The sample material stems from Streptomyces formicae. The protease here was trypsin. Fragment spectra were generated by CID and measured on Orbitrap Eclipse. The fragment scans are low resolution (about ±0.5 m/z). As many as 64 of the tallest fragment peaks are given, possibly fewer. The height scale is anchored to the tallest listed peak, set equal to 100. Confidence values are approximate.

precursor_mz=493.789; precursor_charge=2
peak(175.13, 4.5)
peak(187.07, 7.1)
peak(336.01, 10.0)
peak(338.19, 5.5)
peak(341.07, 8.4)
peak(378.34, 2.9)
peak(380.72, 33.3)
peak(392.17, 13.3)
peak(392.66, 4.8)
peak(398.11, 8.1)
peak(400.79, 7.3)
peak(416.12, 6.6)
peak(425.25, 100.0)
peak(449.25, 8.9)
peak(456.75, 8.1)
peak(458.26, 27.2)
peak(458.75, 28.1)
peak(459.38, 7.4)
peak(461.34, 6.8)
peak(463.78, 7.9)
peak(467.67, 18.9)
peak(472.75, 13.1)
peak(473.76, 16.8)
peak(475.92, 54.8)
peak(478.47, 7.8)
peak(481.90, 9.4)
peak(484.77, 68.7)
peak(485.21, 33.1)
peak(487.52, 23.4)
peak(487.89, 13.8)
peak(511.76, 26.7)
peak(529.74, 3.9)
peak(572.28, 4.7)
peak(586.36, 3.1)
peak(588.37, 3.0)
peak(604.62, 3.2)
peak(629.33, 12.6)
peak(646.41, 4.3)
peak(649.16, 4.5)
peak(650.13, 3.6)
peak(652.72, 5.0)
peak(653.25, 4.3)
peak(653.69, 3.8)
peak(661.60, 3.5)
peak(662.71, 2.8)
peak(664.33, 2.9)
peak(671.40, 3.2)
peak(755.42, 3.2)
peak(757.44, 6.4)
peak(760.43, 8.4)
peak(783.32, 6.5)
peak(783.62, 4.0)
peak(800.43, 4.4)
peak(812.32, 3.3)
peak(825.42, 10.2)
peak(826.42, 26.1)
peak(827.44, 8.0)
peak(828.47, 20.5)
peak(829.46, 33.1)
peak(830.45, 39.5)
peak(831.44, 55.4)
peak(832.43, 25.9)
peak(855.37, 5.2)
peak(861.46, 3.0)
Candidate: (tmtpro)-RGAGPGPA
How sure: 99%
Modifications: a TMTpro tag on the N-terminus | Molecular formula: C36[13C]7H72N12[15N]2O12 | Calculated monoisotopic mass: 985.5630 Da | Share of listed intensity explained: 14% | Observed mass: 985.563 Da | Order not fixed by the main ion series: G2-A3, P5-G6
What each peak is: 187.07 y2, 341.07 y4, 398.11 y5, 449.25 b7 2+, 461.34 b1, 484.77 precursor-H2O 2+, 572.28 b3-NH3, 629.33 b4-NH3, 646.41 b4, 800.43 b6